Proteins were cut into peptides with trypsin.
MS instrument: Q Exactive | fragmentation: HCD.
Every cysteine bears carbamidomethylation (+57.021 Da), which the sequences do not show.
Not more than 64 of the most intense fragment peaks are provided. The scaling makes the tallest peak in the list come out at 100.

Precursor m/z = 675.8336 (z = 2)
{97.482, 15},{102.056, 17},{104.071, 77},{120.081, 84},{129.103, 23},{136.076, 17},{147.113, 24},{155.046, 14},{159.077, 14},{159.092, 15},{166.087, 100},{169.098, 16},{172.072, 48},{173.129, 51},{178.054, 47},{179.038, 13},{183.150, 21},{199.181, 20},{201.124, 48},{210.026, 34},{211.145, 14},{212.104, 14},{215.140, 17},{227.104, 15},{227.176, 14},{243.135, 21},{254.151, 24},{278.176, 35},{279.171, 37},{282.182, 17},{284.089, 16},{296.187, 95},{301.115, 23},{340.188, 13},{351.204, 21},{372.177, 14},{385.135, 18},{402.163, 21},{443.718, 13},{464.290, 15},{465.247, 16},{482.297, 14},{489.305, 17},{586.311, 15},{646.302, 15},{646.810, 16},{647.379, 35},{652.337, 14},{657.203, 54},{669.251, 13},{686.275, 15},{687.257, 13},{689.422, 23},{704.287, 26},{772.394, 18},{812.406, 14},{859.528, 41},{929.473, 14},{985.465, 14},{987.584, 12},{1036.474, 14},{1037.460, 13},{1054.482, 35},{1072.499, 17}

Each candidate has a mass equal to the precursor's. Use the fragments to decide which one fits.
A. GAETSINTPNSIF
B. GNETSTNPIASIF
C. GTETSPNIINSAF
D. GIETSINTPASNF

Result: B, GNETSTNPIASIF.

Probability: 99%
Peak identities:
102.056,imm(E)
120.081,imm(F)
155.046,b2-NH3
166.087,y1
172.072,b2
279.171,y2
282.182,internal PIA
284.089,b3-NH3
301.115,b3
385.135,b4-NH3
402.163,b4
482.297,internal PIASI
647.379,y6
686.275,b7-H2O
687.257,b7-NH3
704.287,b7
985.465,b10
1054.482,b11-H2O
1072.499,b11